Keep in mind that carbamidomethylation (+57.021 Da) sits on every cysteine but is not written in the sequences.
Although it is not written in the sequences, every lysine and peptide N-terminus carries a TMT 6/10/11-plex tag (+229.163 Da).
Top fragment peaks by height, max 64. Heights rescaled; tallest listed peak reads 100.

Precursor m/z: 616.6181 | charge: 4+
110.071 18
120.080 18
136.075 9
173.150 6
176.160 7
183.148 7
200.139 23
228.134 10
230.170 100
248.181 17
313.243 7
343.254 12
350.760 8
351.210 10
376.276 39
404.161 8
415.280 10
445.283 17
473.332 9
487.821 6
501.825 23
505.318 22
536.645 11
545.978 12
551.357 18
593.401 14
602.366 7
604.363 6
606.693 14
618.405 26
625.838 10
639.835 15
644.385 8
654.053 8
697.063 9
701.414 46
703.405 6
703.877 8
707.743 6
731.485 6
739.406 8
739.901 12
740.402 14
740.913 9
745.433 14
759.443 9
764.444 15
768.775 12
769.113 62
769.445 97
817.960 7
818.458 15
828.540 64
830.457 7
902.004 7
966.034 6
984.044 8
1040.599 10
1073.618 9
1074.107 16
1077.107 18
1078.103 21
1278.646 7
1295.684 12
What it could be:
1. LKECCEKPLLEK (confidence 99%)
Modified residues: only the fixed ones | Formula: C98[13C]16H195N21[15N]4O29S2 | Calculated mass: 2462.4412 Da | Intensity explained: 34% | Bonds covered: 9 of 11 | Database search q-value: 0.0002 | Organism: Homo sapiens | Observed mass: 2462.443 Da | Stretches of unproven order: C4-E6
Assigned peaks:
110.071 18 none
120.080 18 none
136.075 9 none
173.150 6 none
176.160 7 none
183.148 7 none
200.139 23 none
228.134 10 none
230.170 100 tag ion
248.181 17 none
313.243 7 none
343.254 12 b(1)
350.760 8 b(2)(2+)
351.210 10 none
376.276 39 y(1)
404.161 8 none
415.280 10 b(3)(2+)
445.283 17 none
473.332 9 none
487.821 6 none
501.825 23 none
505.318 22 y(2)
536.645 11 none
545.978 12 b(7)(3+)
551.357 18 none
593.401 14 y(6)(2+)
602.366 7 none
604.363 6 none
606.693 14 none
618.405 26 y(3)
625.838 10 none
639.835 15 b(6)(2+)
644.385 8 none
654.053 8 none
697.063 9 none
701.414 46 none
703.405 6 none
703.877 8 none
707.743 6 y(11)(3+)
731.485 6 y(4)
739.406 8 none
739.901 12 none
740.402 14 none
740.913 9 none
745.433 14 none
759.443 9 none
764.444 15 none
768.775 12 none
769.113 62 none
769.445 97 none
817.960 7 y(9)(2+)
818.458 15 b(7)(2+)
828.540 64 y(5)
830.457 7 none
902.004 7 none
966.034 6 none
984.044 8 none
1040.599 10 none
1073.618 9 none
1074.107 16 none
1077.107 18 none
1078.103 21 none
1278.646 7 b(6)
1295.684 12 none

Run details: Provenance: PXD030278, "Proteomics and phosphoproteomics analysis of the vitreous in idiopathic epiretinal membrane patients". Sample from Homo sapiens. Experimental condition: material: vitreous humor. For digestion, trypsin was used. The fragmentation method was HCD, and the measurements were made on Orbitrap Exploris 480.